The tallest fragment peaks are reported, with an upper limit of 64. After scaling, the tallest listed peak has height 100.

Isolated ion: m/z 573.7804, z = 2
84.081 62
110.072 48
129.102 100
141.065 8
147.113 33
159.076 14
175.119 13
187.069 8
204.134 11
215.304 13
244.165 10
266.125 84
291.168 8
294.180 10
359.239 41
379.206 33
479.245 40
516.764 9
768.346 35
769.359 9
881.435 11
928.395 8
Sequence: AGHIAW[Dioxidation]TSSGK (0.85)
Modified residues: dioxidation on W6
Chemical formula: C49H75N15O17
Calculated mass: 1145.5465 Da
Precursor error: -0.3 ppm
Backbone bonds with an ion: 7 of 10
Protein match: Apolipoprotein B-100 (APOB, P04114)
Residues: 2916-2926
Neutral mass: 1145.546 Da
Explained peaks: 84.081 -> immonium K-NH3 | 110.072 -> immonium H | 129.102 -> y1-H2O | 147.113 -> y1 | 204.134 -> y2 | 266.125 -> b3 | 291.168 -> y3 | 379.206 -> b4 | 479.245 -> y5 | 768.346 -> y7 | 769.359 -> b7 | 881.435 -> y8

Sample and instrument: organism=Homo sapiens. Plasma proteomics of biologic-naive axial spondyloarthritis patients before and during treatment with the TNF inhibitor adalimumab, sampled at baseline, day 3-5, week 2 and week 14. Patients were classified as responders or non-responders by ASAS20 at week 14 to find markers of treatment effect and response. Experimental condition: material: depleted plasma; treatment: adalimumab; clinical group: axial spondyloarthritis, non-responder. Proteolysis: trypsin. Tandem mass spectra were obtained on Q Exactive HF.